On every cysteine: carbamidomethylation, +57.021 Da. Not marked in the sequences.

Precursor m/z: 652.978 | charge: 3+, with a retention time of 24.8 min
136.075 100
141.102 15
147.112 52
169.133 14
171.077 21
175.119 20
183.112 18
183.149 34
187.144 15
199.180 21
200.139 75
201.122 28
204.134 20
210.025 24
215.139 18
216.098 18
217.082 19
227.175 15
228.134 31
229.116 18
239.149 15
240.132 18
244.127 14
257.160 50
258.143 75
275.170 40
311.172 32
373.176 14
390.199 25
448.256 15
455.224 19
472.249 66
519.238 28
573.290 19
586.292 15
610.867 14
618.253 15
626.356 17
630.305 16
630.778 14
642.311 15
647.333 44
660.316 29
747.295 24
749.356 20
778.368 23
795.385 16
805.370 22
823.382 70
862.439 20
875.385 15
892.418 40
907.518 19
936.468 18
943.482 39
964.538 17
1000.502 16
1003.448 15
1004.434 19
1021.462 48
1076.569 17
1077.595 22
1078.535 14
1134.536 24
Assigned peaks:
Imm-Y	136.075
y(2)-NH3	258.143
b(7)	823.382
y(1)	147.112
y(2)-H2O	257.160
y(8)	1021.462
y(5)	647.333
y(7)	892.418
y(2)	275.170
b(6)	660.316
y(4)	519.238
int(DL-CO)	201.122
y(3)	390.199
y(9)	1134.536
y(6)	778.368
b(7)-H2O	805.370
b(5)	573.290
y(8)-NH3	1004.434
int(TD)	217.082
int(DL)	229.116
b(8)	936.468
y(5)-NH3	630.305
a(7)	795.385
b(6)-H2O	642.311
y(7)-NH3	875.385
y(8)-H2O	1003.448
y(3)-NH3	373.176
Putative peptide: KTDLDSYIENMKEDQK - 0.99
Matched intensity: 52% | Cleavages seen: 11 of 15 | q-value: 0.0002 | From protein: Heat shock protein 90, putative (PF3D7_1443900, Q8IL32) | Position in protein: 569-584 | Order not shown by the fragments: K1-D5

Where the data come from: The sample material stems from Plasmodium falciparum 3D7. The sample: treatment: Myc-Trap immunoprecipitation; extract: anti-Myc immunoprecipitate eluate. Digestion of the proteins employed trypsin. Precursors were fragmented using HCD; instrument: Q Exactive HF.